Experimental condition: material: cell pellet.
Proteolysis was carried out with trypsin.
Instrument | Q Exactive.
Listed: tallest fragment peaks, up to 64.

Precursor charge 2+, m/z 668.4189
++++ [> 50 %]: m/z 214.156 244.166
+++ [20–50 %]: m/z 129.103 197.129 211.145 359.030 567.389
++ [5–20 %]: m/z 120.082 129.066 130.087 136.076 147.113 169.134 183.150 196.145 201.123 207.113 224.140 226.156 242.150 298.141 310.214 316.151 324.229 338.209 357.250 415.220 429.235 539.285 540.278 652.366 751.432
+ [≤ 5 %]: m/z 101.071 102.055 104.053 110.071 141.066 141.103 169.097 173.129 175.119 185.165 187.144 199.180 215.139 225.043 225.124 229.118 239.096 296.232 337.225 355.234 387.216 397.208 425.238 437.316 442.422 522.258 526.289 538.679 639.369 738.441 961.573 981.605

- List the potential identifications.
  QLLSDIVPLIPK 99%

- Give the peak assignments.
  101.071,a1
129.103,y1-H2O
130.087,y1-NH3
147.113,y1
169.134,int(VP-CO)
173.129,int(LS-CO)
183.150,int(PL-CO)
197.129,int(VP)
201.123,int(LS)
211.145,int(PL)
214.156,a2
224.140,b2-H2O
225.124,b2-NH3
226.156,y2-H2O
229.118,int(DI)
242.150,b2
244.166,y2
298.141,int(LSD-H2O)
310.214,int(IVP)
316.151,int(LSD)
324.229,int(PLI)
337.225,b3-H2O
338.209,b3-NH3
355.234,b3
357.250,y3
415.220,int(SDIV)
425.238,b4-NH3
429.235,int(LLSD)
539.285,b5-H2O
567.389,y5
652.366,b6-H2O
751.432,b7-H2O
961.573,b9-H2O
981.605,y9

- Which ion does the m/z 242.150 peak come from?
  mz=242.150; ion=b2; description=the first 2 residues (QL), charge 1+

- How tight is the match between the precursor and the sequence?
  The calculated m/z is 668.4159, so the error is +4.4 ppm.